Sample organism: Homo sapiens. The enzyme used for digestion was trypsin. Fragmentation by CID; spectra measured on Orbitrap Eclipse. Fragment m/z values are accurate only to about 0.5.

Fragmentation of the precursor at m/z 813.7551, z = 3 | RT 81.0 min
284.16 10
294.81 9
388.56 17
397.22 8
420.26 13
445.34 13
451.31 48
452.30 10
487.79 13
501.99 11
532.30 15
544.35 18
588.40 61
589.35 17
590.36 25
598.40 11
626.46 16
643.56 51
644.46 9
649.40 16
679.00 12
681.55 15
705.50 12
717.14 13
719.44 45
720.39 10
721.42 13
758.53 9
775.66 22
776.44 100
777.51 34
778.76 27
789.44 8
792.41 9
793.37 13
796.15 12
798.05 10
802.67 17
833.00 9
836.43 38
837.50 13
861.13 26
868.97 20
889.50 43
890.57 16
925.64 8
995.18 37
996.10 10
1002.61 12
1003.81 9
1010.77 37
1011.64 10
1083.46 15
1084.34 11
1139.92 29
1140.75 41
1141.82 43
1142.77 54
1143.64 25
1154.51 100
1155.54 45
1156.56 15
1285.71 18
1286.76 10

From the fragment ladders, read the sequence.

In neutral form, the 3+ precursor at m/z 813.7551 has a mass of 2438.243 Da.

From the C-terminus, the y series, with water plus one proton (19.018) as its origin:
y1 451.31: +432.29 = K(+304.21)
y2 588.40: +137.09 = H
y3 719.44: +131.04 = M
y4 776.44: +57.00 = G
y5 889.50: +113.06 = L/I
y6 1002.61: +113.11 = L/I
y8 1285.71: +283.10 = possibly P + W (order not shown)
MH+ - last y ion: 1153.54 = an open gap

b series from the N-terminal end, starting value H+ (1.007):
b1 420.26: +419.25 = D with the terminal +304.21
b3 590.36: +170.10 = possibly A + V, or G + L/I (order not shown)
b4 721.42: +131.06 = M
b5 836.43: +115.01 = D
b7 1083.46: +247.03 = possibly C(+57.02) + S (order not shown)
b8 1154.51: +71.05 = A

So far the sequence reads (+304.21)-D(170.10 Da)MD(247.03 Da)A(283.10 Da)LLGMHK(+304.21), with masses in place of the unread parts. Any L could be I.

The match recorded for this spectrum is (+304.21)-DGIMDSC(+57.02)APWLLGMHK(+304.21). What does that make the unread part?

170.10: GI, 170.106 by calculation
247.03: SC(+57.02), 247.063 by calculation
283.10: PW, 283.132 by calculation
The peptide's calculated mass is 2438.241 Da.

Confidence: 0.99
Fragment ions: y4 776.44 | b8 1154.51 | y2 588.40 | y8²⁺ 643.56 | y1 451.31 | y3 719.44 | b8 isotope 1155.54 | y5 889.50 | b5 836.43 | b15²⁺ 995.18 | y15²⁺ 1010.77 | y4 isotope 777.51 | b13²⁺ 861.13 | b3 590.36 | y8 1285.71 | y11²⁺ 802.67 | y2 isotope 589.35 | b9²⁺ 626.46 | y5 isotope 890.57 | b7 1083.46 | b5 isotope 837.50 | y5²⁺ 445.34 | b4 721.42 | b1 420.26 | y6 1002.61 | y9²⁺ 679.00 | y6²⁺ 501.99 | b7 isotope 1084.34 | y8 isotope 1286.76 | y3 isotope 720.39 | y1 isotope 452.30 | y2²⁺ 294.81 | y6 isotope 1003.81 | y13²⁺ 925.64